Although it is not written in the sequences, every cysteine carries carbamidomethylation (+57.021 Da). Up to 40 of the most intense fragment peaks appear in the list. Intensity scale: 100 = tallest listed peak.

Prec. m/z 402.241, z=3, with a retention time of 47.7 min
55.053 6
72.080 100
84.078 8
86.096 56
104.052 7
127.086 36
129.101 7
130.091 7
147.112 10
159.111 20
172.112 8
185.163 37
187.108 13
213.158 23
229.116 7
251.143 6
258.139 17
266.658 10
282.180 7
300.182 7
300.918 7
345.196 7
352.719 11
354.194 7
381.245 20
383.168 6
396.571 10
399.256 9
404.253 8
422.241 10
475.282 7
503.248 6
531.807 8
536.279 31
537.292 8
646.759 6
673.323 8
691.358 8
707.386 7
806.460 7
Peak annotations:
147.11 y1+
422.24 y3+
536.28 y4+
707.39 y5+
354.19 y5++
806.46 y6+
213.16 b2+
399.26 b4+
129.10 y1-H2O+
258.14 y2-NH3+
282.18 b3-H2O+
381.25 b4-H2O+
185.16 a2+
396.57 p-NH3+++
159.11 int. SV-CO
187.11 int. SV
72.08 V immonium
86.10 L/I immonium
Proposed sequence: VISVVK[Carbamyl]NFQK, probability 0.90
Modifications: carbamylation on K6
Molecular formula: C55H93N15O15
Calculated mass: 1203.6976 Da
Share of listed intensity explained: 67%
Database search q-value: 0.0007
Neutral mass: 1203.701 Da

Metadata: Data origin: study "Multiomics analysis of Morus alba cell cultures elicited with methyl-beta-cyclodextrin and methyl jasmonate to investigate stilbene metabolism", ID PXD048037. Sample species: Morus alba. Recorded for this sample: material: suspension culture cells; extract: total protein, phenol extraction, tryptic digest. The digestion used trypsin. MS2 spectra: CID, acquired on 6550 iFunnel Q-TOF LC/MS.